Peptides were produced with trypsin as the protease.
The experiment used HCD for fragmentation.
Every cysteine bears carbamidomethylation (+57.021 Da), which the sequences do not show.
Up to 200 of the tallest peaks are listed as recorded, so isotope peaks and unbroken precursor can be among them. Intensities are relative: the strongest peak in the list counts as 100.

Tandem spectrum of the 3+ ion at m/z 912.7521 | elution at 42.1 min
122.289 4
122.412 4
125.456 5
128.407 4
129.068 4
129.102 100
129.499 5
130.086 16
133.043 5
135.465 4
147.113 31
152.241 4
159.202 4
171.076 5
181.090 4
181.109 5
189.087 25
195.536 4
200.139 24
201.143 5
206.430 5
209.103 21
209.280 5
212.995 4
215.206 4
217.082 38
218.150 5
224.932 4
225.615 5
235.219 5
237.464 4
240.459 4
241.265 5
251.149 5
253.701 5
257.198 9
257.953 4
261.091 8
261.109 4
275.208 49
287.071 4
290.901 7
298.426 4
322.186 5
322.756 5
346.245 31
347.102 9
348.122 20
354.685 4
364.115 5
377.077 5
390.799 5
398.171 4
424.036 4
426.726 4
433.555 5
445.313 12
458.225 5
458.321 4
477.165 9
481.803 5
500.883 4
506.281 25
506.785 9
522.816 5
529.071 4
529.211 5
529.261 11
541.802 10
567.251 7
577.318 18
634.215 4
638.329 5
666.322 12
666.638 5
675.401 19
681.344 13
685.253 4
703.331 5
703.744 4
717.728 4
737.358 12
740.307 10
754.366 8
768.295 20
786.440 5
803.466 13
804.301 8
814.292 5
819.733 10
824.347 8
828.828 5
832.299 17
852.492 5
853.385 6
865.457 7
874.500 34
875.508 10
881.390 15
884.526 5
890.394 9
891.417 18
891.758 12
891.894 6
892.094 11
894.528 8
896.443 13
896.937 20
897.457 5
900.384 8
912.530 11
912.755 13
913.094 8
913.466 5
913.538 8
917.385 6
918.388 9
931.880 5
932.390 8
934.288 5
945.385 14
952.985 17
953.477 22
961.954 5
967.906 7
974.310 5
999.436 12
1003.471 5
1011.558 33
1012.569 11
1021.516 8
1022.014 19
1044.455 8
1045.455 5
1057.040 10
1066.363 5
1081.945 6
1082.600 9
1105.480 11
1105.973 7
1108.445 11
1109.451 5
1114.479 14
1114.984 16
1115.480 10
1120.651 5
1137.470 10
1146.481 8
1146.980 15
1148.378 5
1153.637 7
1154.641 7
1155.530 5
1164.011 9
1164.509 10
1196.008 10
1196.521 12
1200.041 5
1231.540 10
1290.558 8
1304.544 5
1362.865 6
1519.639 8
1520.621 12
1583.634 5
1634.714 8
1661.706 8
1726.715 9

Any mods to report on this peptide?
Yes. On the peptide: oxidation on M5.

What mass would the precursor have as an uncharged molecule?
The calculation (m/z − 1.00728) × 3 returns 2735.234 Da.

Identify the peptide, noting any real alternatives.
  SEMEM(+15.99)AHLYSLCDAAHAQTEVAKK | confident

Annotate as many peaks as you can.
147.113 = y1, 275.208 = y2, 346.245 = y3, 445.313 = y4, 675.401 = y6, 803.466 = y7, 874.500 = y8, 1011.558 = y9, 506.281 = y9++, 1082.600 = y10, 541.802 = y10++, 1153.637 = y11, 577.318 = y11++, 896.443 = y16++, 952.985 = y17++, 1021.516 = y18++, 1057.040 = y19++, 217.082 = b2, 348.122 = b3, 477.165 = b4, 832.299 = b7, 945.385 = b8, 1108.445 = b9, 1583.634 = b13, 931.880 = b16++, 1081.945 = b19++, 1146.481 = b20++, 1196.008 = b21++, 1231.540 = b22++, 129.102 = y1-H2O, 130.086 = y1-NH3, 257.198 = y2-H2O, 786.440 = y7-NH3, 768.295 = b7-CH4SO, 814.292 = b7-H2O, 1290.558 = b11-H2O, 1661.706 = b15-CH4SO, 1137.470 = b20-H2O++, 189.087 = a2, 804.301 = a7, 917.385 = a8, 891.417 = parent-CH4SO+++, 912.755 = parent+++, 181.109 = internal-AH-CO, 200.139 = internal-AK, 209.103 = internal-AH, 251.149 = internal-HL, 261.091 = internal-EM, 322.186 = internal-AHL, 347.102 = internal-CDA, 458.225 = internal-QTEV, 133.043 = Imm-C(cam), 201.143 = internal-AK isotope, 506.785 = y9++ isotope, 875.508 = y8 isotope, 891.758 = parent-CH4SO+++ isotope, 892.094 = parent-CH4SO+++ 2nd isotope, 896.937 = y16++ isotope, 913.094 = parent+++ isotope, 932.390 = b16++ isotope, 1012.569 = y9 isotope, 1022.014 = y18++ isotope, 1109.451 = b9 isotope, 1146.980 = b20++ isotope, 1154.641 = y11 isotope

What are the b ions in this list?
b2, b3, b4, b7, b8, b9, b13, b16, b19, b20, b21 and b22.

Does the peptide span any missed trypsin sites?
The chain stayed uncut after K23, which makes 1.

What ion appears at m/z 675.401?
The signal at m/z 675.401 corresponds to y6, namely the last 6 residues (TEVAKK), charge 1+.